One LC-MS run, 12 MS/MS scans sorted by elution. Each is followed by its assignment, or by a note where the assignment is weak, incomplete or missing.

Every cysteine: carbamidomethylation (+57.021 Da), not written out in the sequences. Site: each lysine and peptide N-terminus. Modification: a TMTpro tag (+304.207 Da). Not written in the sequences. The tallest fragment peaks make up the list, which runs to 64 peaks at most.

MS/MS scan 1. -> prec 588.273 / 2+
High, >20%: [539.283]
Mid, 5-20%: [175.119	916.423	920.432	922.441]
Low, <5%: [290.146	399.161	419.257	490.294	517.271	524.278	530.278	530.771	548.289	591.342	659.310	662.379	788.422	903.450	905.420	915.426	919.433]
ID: NATAGS[Phospho]DR (confidence 0.99)
Mods: phosphorylation on S6; Elemental formula: C37[13C]7H76N13[15N]2O20P; Share of listed intensity explained: 75%; Organism: Homo sapiens; Precursor neutral mass: 1174.531 Da
Peak assignments: y(1) at 175.119, y(2) at 290.146, b(1) at 419.257, b(2) at 490.294, p-H3PO4++ at 539.283, b(3) at 591.342, y(7)-H3PO4 at 659.310, b(4) at 662.379, b(6)-H3PO4 at 788.422, b(7)-H3PO4 at 903.450

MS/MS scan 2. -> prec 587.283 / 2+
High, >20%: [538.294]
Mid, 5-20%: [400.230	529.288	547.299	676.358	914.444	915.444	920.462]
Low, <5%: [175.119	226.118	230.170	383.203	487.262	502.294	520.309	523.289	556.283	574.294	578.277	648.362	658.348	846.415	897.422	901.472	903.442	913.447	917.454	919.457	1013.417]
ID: GAS[Phospho]SSPQR (confidence 0.75) / GASS[Phospho]SPQR (confidence 0.15)
Too few site-determining ions to place the modification firmly.
Organism: Homo sapiens; Precursor neutral mass: 1172.551 Da
Peak assignments, taking the likeliest candidate: y(1) at 175.119, PQ internal at 226.118, y(3)-NH3 at 383.203, y(3) at 400.230, y(4) at 487.262, b(3)-H3PO4 at 502.294, p-H3PO4++ at 538.294, y(5)-H2O at 556.283, y(5) at 574.294, p-H2O++ at 578.277, b(5)-H3PO4 at 676.358, b(7)-H3PO4 at 901.472

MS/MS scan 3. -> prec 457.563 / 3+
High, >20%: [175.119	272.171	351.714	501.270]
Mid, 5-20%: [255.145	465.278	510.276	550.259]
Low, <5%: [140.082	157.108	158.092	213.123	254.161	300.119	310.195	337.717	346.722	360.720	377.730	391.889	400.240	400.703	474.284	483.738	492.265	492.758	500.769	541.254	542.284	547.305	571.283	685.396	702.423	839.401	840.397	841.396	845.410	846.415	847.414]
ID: RTGT[Phospho]PSDPR (confidence 0.95)
Mods: phosphorylation on T4; Elemental formula: C47[13C]7H93N16[15N]2O21P; Share of listed intensity explained: 78%; Organism: Homo sapiens; Precursor neutral mass: 1369.667 Da
Peak assignments: y(1)-H2O at 157.108, y(1)-NH3 at 158.092, y(1) at 175.119, y(2)-H2O at 254.161, y(2)-NH3 at 255.145, y(2) at 272.171, PSD internal at 300.119, b(3)++ at 310.195, b(4)-H3PO4++ at 351.714, b(5)-H3PO4++ at 400.240, b(4)++ at 400.703, b(6)-H2O++ at 483.738, b(7)-H3PO4++ at 501.270, b(7)-H2O++ at 541.254, b(7)++ at 550.259, y(5) at 571.283, b(4)-H3PO4 at 702.423

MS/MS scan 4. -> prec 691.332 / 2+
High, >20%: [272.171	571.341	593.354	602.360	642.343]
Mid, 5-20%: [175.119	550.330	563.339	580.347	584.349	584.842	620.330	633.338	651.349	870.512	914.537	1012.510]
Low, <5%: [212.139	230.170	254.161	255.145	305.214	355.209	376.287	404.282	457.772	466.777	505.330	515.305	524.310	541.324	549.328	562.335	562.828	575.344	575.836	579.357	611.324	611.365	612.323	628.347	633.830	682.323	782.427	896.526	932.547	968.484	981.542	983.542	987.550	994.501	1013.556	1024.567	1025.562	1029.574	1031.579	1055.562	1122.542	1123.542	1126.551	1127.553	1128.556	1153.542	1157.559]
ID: VTS[Phospho]RTT[Phospho]PR (confidence 0.70) / VTSRT[Phospho]T[Phospho]PR (confidence 0.25)
Too few site-determining ions to place the modification firmly.
Organism: Homo sapiens; Precursor neutral mass: 1380.649 Da
Peak assignments, taking the likeliest candidate: y(1) at 175.119, y(2)-H2O at 254.161, y(2)-NH3 at 255.145, y(2) at 272.171, whole tag at 305.214, y(3)-H3PO4 at 355.209, a(1) at 376.287, b(1) at 404.282, b(2) at 505.330, p-H3PO4++ at 642.343, p-H2O++ at 682.323, b(6)-H3PO4 at 1012.510

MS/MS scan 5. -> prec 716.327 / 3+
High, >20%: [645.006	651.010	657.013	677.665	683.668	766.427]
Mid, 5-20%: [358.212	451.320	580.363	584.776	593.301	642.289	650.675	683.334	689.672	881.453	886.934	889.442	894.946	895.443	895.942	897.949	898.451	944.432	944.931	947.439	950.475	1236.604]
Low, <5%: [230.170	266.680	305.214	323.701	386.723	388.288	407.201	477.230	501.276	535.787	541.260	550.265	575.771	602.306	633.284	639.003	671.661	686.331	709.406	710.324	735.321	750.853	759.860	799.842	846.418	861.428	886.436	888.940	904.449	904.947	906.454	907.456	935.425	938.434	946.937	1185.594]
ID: ARNS[Phospho]GTQS[Phospho]DGEEK (confidence 0.70) / ARNS[Phospho]GT[Phospho]QSDGEEK (confidence 0.25)
Too few site-determining ions to place the modification firmly.
Organism: Homo sapiens; Precursor neutral mass: 2145.959 Da
Peak assignments, taking the likeliest candidate: b(2)++ at 266.680, whole tag at 305.214, b(3)++ at 323.701, b(4)-H3PO4++ at 358.212, b(5)-H3PO4++ at 386.723, b(4)++ at 407.201, y(1) at 451.320, b(6)-H2O++ at 477.230, b(7)-H3PO4++ at 501.276, b(7)-H2O++ at 541.260, b(7)++ at 550.265, y(2) at 580.363, b(8)-H3PO4++ at 584.776, b(9)-H3PO4++ at 642.289, p-H3PO4+++ at 683.668, y(3) at 709.406, p-H2O+++ at 710.324, b(11)-H3PO4++ at 735.321, y(4) at 766.427, b(12)-H3PO4++ at 799.842, y(5) at 881.453, y(6)-H3PO4 at 950.475, y(9)-H3PO4 at 1236.604

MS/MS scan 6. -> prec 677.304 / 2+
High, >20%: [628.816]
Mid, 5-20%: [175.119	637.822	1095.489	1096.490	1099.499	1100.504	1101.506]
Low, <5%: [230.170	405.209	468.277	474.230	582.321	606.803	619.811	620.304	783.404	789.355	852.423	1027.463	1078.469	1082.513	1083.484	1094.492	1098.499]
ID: YNAES[Phospho]TER (confidence 0.90)
Mods: phosphorylation on S5; Elemental formula: C47[13C]7H86N13[15N]2O23P; Share of listed intensity explained: 5%; Organism: Homo sapiens; Precursor neutral mass: 1352.593 Da
Peak assignments: y(1) at 175.119, y(3) at 405.209, b(1) at 468.277, y(4)-H3PO4 at 474.230, b(2) at 582.321

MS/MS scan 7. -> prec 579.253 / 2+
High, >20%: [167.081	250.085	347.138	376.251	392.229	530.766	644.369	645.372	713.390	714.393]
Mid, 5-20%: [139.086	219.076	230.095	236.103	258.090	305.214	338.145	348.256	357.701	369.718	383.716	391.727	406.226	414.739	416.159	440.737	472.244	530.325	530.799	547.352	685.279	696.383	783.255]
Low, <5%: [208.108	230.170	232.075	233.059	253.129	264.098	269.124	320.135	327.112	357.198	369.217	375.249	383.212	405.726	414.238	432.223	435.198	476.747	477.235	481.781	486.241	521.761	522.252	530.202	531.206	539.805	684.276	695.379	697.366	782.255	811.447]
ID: APGNS[Phospho]PCA (confidence 0.99)
Mods: phosphorylation on S5; Elemental formula: C38[13C]7H74N11[15N]2O18PS; Share of listed intensity explained: 39%; Organism: Homo sapiens; Precursor neutral mass: 1156.491 Da
Peak assignments: y(2)-H2O at 232.075, y(2) at 250.085, PGN internal at 269.124, whole tag at 305.214, y(3) at 347.138, a(1) at 348.256, b(1) at 376.251, y(4)-H3PO4 at 416.159, y(5)-H3PO4 at 530.202, b(3) at 530.325, b(4) at 644.369, y(7)-H3PO4 at 684.276, b(5)-H3PO4 at 713.390, y(7) at 782.255

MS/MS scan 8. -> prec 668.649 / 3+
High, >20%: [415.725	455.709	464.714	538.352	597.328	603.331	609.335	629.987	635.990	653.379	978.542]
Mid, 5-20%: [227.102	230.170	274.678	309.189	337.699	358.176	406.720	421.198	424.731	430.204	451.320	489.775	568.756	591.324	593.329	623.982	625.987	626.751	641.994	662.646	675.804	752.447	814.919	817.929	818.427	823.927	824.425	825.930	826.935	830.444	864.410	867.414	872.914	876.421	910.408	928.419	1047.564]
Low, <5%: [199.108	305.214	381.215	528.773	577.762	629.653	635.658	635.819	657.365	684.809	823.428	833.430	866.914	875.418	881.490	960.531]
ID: SRS[Phospho]GSS[Phospho]PEVDSK (confidence 0.50) / S[Phospho]RSGSS[Phospho]PEVDSK (confidence 0.45)
Too few site-determining ions to place the modification firmly.
Organism: Homo sapiens; Precursor neutral mass: 2002.925 Da
Peak assignments, taking the likeliest candidate: PE-CO internal at 199.108, PE internal at 227.102, b(2)++ at 274.678, whole tag at 305.214, b(3)-H3PO4++ at 309.189, b(4)-H3PO4++ at 337.699, b(3)++ at 358.176, b(5)-H3PO4++ at 381.215, b(5)-H2O++ at 421.198, b(5)++ at 430.204, y(1) at 451.320, b(6)-H3PO4++ at 464.714, y(6)++ at 489.775, y(2) at 538.352, b(8)-H3PO4++ at 577.762, b(8)++ at 626.751, p-H3PO4+++ at 635.990, y(3) at 653.379, p-H2O+++ at 662.646, b(10)-H3PO4++ at 684.809, y(4) at 752.447, y(5) at 881.490, b(6)-H3PO4 at 928.419, y(6)-H2O at 960.531, y(6) at 978.542, y(7)-H3PO4 at 1047.564

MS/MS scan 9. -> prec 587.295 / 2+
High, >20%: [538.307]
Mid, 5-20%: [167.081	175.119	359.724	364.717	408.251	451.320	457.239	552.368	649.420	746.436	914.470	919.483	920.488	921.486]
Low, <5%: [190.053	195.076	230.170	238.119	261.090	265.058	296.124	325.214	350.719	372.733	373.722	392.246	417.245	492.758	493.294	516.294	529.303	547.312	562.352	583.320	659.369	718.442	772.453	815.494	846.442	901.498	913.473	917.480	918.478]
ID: STPS[Phospho]LER (confidence 0.90)
Mods: phosphorylation on S4; Elemental formula: C40[13C]7H82N11[15N]2O19P; Share of listed intensity explained: 46%; Organism: Homo sapiens; Precursor neutral mass: 1172.575 Da
Peak assignments: y(1) at 175.119, PS[Phospho] internal at 265.058, b(1) at 392.246, y(3) at 417.245, b(2) at 493.294, p-H3PO4++ at 538.307, a(3) at 562.352, y(5)-H3PO4 at 583.320, b(4)-H3PO4 at 659.369, b(5)-H3PO4 at 772.453, b(6)-H3PO4 at 901.498

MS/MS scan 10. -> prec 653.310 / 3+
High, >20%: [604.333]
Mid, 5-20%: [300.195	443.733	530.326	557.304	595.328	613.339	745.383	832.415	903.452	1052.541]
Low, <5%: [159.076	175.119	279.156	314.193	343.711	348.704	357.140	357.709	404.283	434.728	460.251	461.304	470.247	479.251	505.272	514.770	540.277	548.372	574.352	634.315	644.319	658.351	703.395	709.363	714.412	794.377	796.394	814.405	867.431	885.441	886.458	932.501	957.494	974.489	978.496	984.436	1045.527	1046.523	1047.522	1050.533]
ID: VGS[Phospho]PSGDAASSTPPSTR (confidence 0.98)
Mods: phosphorylation on S3; Elemental formula: C71[13C]7H130N21[15N]2O33P; Share of listed intensity explained: 28%; Organism: Homo sapiens; Precursor neutral mass: 1956.908 Da
Peak assignments: y(1) at 175.119, y(5)++ at 279.156, PSGD internal at 357.140, b(1) at 404.283, y(4) at 460.251, b(2) at 461.304, b(3)-H3PO4 at 530.326, y(5)-NH3 at 540.277, y(5) at 557.304, y(6) at 658.351, b(5)-H3PO4 at 714.412, y(7) at 745.383, b(5)-H2O at 794.377, y(8)-H2O at 814.405, y(8) at 832.415, y(9)-H2O at 885.441, b(7)-H3PO4 at 886.458, y(9) at 903.452, b(8)-H3PO4 at 957.494, y(10) at 974.489, b(7) at 984.436

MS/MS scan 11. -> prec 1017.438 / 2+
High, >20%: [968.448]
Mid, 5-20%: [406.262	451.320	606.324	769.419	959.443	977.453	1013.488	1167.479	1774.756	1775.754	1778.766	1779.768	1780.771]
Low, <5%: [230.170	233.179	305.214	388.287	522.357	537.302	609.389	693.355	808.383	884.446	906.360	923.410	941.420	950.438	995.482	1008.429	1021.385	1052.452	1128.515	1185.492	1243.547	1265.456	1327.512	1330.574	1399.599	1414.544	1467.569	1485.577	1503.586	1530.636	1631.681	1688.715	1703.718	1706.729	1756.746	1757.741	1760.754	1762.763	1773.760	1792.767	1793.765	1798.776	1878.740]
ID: TMS[Phospho]SDDEDCSAK (confidence 0.98)
Mods: phosphorylation on S3; Elemental formula: C65[13C]14H131N16[15N]4O35PS2; Share of listed intensity explained: 64%; Organism: Homo sapiens; Precursor neutral mass: 2032.861 Da
Peak assignments: whole tag at 305.214, b(1) at 406.262, y(1) at 451.320, y(2) at 522.357, b(2) at 537.302, b(3)-H3PO4 at 606.324, y(3) at 609.389, b(4)-H3PO4 at 693.355, y(4) at 769.419, b(5)-H3PO4 at 808.383, y(5) at 884.446, b(5) at 906.360, b(6)-H3PO4 at 923.410, p-H3PO4++ at 968.448, y(6)-H2O at 995.482, p-H2O++ at 1008.429, y(6) at 1013.488, b(6) at 1021.385, b(7)-H3PO4 at 1052.452, y(7) at 1128.515, b(8)-H3PO4 at 1167.479, y(8) at 1243.547, b(8) at 1265.456, b(9)-H3PO4 at 1327.512, y(9) at 1330.574, y(10)-H3PO4 at 1399.599, b(10)-H3PO4 at 1414.544, b(11)-H3PO4 at 1485.577, y(11)-H3PO4 at 1530.636

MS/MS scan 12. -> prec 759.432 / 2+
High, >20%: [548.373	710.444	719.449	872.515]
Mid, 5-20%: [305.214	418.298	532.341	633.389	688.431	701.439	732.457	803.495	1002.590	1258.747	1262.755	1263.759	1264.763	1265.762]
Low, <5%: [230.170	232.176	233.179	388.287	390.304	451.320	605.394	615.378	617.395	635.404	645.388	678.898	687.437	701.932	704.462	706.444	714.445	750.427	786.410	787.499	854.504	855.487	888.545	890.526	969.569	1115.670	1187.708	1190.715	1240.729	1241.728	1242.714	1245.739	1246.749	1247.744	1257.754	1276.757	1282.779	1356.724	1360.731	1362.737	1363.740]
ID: LNTVAS[Phospho]PK (confidence 0.99)
Mods: phosphorylation on S6; Elemental formula: C52[13C]14H115N12[15N]4O21P; Share of listed intensity explained: 69%; Organism: Homo sapiens; Precursor neutral mass: 1516.849 Da
Peak assignments: whole tag at 305.214, a(1) at 390.304, b(1) at 418.298, y(1) at 451.320, b(2) at 532.341, y(2) at 548.373, a(3) at 605.394, b(3)-H2O at 615.378, y(3)-H3PO4 at 617.395, b(3) at 633.389, y(4)-H3PO4 at 688.431, a(4) at 704.462, p-H3PO4++ at 710.444, b(4)-H2O at 714.445, b(4) at 732.457, p-H2O++ at 750.427, y(4) at 786.410, y(5)-H3PO4 at 787.499, b(5) at 803.495, b(6)-H3PO4 at 872.515, y(6)-H3PO4 at 888.545, b(7)-H3PO4 at 969.569, y(7)-H3PO4 at 1002.590

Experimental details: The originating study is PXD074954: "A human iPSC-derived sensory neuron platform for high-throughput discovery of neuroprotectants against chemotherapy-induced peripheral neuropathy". Sample species: Homo sapiens. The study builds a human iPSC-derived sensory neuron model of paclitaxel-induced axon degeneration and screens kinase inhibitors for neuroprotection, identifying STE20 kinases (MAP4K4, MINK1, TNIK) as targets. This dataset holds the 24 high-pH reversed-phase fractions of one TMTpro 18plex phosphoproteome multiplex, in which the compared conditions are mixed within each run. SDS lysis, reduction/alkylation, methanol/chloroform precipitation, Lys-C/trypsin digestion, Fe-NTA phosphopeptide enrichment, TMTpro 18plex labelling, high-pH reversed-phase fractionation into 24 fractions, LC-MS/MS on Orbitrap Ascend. Recorded for this sample: run type: fraction series; extract: Fe-NTA phosphopeptide enrichment; fraction: 19. The protein sample was treated with trypsin for digestion. Mass spectrometer: Orbitrap Ascend. Fragmentation method: HCD.